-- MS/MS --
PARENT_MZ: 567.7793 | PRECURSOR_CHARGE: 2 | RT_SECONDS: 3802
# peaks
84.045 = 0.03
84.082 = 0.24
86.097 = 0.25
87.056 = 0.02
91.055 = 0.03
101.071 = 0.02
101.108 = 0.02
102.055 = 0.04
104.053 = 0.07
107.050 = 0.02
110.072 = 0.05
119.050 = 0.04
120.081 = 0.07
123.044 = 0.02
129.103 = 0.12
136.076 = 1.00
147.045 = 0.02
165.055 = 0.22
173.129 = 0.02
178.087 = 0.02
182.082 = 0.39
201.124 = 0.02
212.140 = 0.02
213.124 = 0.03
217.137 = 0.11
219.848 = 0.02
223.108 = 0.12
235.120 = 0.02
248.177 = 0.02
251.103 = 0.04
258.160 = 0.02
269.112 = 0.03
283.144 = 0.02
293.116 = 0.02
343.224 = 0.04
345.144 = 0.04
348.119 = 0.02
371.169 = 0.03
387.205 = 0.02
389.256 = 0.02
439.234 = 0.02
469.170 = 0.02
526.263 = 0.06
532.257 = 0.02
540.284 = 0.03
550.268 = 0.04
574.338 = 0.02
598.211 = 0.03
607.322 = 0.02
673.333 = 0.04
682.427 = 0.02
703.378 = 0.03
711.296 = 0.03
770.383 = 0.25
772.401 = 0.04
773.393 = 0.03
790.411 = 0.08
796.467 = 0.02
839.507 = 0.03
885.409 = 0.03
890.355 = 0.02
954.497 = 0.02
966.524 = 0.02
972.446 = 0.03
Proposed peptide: KFLNAESYY
Confidence in the match: 99%
Formula: C54H75N11O16; Calculated monoisotopic mass: 1133.5393 Da; Error: +4.2 ppm; Intensity explained: 59%; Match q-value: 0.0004; Source protein: Tetratricopeptide repeat protein 14 (TTC14, Q96N46); Location: 397-405; Residues whose order the peaks leave open: K1-L3, N4-A5
Peak annotations: Y immonium (136.076); y_1 (182.082); L/I immonium (86.097); K-NH3 immonium (84.082); internal SY-CO (223.108); b_7 (790.411); F immonium (120.081); internal SY (251.103); E immonium (102.055); y_2 (345.144); b_7-H2O (772.401); E-H2O immonium (84.045); b_7-NH3 (773.393); b_6 (703.378); b_5 (574.338); b_2-H2O (258.160); a_1 (101.108); b_3 (389.256); N immonium (87.056); a_2 (248.177)

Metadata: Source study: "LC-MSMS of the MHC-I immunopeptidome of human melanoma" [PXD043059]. Biological source: Homo sapiens. Digestion: none; peptides measured without protease treatment. MS instrument: orbitrap.